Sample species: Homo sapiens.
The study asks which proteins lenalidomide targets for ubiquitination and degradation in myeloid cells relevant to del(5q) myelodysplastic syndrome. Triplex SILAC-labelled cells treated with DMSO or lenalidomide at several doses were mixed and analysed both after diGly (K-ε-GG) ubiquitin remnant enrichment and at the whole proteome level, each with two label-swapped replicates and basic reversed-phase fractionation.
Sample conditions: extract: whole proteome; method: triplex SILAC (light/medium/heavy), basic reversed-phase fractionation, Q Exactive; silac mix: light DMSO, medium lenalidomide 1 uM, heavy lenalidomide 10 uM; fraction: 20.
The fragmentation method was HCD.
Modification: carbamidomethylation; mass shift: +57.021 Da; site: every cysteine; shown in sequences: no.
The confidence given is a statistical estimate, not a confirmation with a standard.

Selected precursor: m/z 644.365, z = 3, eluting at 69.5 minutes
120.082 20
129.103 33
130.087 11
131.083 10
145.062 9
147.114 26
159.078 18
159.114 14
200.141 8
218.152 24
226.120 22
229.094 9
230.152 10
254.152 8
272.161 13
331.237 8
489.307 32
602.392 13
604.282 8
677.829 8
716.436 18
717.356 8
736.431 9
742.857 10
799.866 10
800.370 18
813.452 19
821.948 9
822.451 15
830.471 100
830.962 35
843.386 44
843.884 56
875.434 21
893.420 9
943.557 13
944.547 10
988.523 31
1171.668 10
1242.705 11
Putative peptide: TGIGMTKADLINNLGTIAK - 0.99
PTMs: none; Molecular formula: C83H147N23O27S; Explained intensity: 63%
Labelled peaks: y1-H2O (129.103), y1-NH3 (130.087), a2 (131.083), y1 (147.114), b2 (159.078), y2-H2O (200.141), y2 (218.152), internal-NN (229.094), internal-TK (230.152), b3-H2O (254.152), b3 (272.161), y3 (331.237), y5 (489.307), y6 (602.392), y7 (716.436), y14++ (736.431), y8-NH3 (813.452), y16-NH3++ (821.948), y16-NH3++ isotope (822.451), y8 (830.471), b9 (875.434), y9 (943.557), b10 (988.523), y11 (1171.668), y12 (1242.705)